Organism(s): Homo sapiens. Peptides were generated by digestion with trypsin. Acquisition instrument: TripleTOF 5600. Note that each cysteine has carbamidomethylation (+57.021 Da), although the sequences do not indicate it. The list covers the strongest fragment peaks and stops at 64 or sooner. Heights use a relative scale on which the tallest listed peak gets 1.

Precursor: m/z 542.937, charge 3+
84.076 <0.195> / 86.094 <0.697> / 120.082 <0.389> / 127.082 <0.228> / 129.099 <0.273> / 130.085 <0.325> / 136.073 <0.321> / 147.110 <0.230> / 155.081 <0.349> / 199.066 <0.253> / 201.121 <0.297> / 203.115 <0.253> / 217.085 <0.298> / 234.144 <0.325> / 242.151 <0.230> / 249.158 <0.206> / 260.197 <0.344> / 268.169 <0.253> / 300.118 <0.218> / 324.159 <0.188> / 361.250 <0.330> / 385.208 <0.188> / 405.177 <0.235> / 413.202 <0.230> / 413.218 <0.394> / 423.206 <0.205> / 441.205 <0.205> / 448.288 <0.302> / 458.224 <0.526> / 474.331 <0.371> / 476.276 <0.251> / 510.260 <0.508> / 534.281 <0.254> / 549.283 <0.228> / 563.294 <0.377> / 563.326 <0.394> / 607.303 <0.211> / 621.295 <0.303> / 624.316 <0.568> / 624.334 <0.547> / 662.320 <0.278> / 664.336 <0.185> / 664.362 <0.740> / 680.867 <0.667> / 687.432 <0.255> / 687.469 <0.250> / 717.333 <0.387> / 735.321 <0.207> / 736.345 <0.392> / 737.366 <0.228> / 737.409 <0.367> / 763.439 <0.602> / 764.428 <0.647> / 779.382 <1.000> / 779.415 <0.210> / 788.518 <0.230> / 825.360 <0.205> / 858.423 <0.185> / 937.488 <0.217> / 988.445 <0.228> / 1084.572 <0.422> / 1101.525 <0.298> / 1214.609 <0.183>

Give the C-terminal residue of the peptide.
Lysine, K.

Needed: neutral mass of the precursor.
Using (m/z − 1.00728) × 3, the mass is 1625.789 Da.

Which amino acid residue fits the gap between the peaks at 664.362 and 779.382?
Observed 115.020, residue mass 115.027, matched to aspartate (D).

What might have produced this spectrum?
{"LQDTYNLDTDTISK": "high, 99%"}

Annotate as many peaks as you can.
86.094: immonium L/I | 130.085: y(1)-NH3 | 136.073: immonium Y | 234.144: y(2) | 242.151: b(2) | 441.205: b(4)-NH3 | 458.224: b(4) | 563.294: y(5) | 621.295: b(5) | 664.362: y(6) | 717.333: b(6)-H2O | 735.321: b(6) | 779.382: y(7)

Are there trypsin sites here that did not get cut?
Count: 0.

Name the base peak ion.
m/z: 779.382 | Ion: y(7) | Description: the last 7 residues (DTDTISK), charge 1+

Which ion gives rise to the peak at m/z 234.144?
m/z 234.144: y(2), the last 2 residues (SK), charge 1+.